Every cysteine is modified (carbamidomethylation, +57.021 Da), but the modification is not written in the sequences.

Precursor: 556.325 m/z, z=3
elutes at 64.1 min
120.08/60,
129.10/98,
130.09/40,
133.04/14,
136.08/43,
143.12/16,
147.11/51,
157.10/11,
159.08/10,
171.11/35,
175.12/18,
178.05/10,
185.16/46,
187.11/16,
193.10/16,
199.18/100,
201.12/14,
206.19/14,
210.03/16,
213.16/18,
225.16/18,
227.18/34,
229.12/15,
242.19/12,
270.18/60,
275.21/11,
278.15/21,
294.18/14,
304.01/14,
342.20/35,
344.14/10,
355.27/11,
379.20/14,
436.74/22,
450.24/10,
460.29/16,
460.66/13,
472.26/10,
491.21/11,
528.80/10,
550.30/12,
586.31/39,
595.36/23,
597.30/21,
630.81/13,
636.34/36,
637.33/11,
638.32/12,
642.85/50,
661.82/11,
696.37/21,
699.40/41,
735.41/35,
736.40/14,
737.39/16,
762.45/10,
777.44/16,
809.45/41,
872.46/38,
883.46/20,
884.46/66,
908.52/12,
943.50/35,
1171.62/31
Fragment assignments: 147.11 -> y1 +K; 278.15 -> y2 +M; 379.20 -> y3 +T; 450.24 -> y4 +A; 636.34 -> y6 +SV; 735.41 -> y7 +V; 872.46 -> y8 +H; 436.74 -> y8 2+; 943.50 -> y9 +A; 472.26 -> y9 2+; 528.80 -> y10 2+ +L; 1171.62 -> y11 +D; 586.31 -> y11 2+; 642.85 -> y12 2+ +I; 699.40 -> y13 2+ +L; 777.44 -> y15 2+ +GV; 171.11 -> b2 +LG; 270.18 -> b3 +V; 129.10 -> y1-H2O; 130.09 -> y1-NH3; 143.12 -> a2; 242.19 -> a3; 342.20 -> int. LID
Match: LGVLIDLAHVSVATMK (prob. 99%)
Theoretical neutral mass: 1665.9488 Da
Intensity explained: 46%
Bond coverage: 14 of 15
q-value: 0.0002
Protein's organism: Homo sapiens
Observed mass: 1665.953 Da
Stretches of unproven order: S11-V12

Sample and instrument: The sample was prepared from Homo sapiens. Conditions of this sample: material: oocyte (single cell); time: germinal vesicle stage; treatment: none (immature). Enzyme: trypsin. MS/MS on Q Exactive HF, fragmentation by HCD.